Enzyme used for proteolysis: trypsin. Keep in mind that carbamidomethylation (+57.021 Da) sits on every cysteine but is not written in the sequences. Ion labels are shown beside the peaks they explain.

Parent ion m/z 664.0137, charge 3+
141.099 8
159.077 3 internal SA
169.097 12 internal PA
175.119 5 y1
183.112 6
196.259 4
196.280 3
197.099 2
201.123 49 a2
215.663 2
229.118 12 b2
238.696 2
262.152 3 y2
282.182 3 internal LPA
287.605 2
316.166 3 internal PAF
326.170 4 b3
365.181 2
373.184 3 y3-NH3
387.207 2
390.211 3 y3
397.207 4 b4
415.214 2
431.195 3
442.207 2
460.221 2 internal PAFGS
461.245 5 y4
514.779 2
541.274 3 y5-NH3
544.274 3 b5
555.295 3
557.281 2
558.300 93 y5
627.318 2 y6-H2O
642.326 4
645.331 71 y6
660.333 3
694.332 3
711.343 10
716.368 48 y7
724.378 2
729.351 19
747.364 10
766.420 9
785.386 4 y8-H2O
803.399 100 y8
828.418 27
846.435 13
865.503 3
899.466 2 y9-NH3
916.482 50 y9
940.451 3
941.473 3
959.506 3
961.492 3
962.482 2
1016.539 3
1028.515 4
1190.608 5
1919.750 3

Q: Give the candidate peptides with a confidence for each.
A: DLPAFGSLSSVLSASPAQSR
Certainty: 0.99

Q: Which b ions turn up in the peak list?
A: b2, b3, b4 and b5.

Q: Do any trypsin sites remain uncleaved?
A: No.